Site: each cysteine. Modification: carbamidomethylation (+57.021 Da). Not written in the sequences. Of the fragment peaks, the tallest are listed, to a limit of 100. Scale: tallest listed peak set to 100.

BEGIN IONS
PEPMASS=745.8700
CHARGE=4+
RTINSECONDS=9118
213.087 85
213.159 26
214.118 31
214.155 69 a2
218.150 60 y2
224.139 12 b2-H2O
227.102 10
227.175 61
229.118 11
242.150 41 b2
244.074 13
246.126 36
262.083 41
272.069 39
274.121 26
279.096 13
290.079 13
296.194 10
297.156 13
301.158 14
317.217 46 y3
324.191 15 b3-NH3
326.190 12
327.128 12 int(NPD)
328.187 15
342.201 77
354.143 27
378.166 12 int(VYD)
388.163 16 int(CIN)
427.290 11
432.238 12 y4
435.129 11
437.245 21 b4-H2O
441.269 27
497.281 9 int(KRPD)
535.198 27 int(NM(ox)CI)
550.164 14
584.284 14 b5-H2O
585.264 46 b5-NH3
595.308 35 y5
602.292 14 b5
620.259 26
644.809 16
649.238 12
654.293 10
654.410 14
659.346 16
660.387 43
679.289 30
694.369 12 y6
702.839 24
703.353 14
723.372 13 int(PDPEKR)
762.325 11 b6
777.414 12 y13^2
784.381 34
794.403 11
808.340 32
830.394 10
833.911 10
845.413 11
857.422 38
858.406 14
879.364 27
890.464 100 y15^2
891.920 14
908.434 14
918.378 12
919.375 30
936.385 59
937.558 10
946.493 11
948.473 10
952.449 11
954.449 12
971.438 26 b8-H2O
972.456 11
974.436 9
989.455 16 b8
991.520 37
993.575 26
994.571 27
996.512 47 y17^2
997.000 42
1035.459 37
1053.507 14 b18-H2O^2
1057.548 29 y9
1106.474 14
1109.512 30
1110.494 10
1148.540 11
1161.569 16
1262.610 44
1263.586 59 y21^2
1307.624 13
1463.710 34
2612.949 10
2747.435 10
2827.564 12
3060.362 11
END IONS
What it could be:
1) QLVNM(ox)CINPDPEKRPDVTYVYDVAK - high, 99%
Modifications: oxidation on M5
Share of listed intensity explained: 33%
Taxon: Homo sapiens

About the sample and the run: Sampled organism(s): Homo sapiens. Primary stromal cell lysates mixed with a heavy SILAC spike-in standard, digested, fractionated into about 6 fractions and analysed by LC-MS/MS on a Q Exactive Orbitrap. Digestion enzyme: trypsin. The fragments were produced by HCD.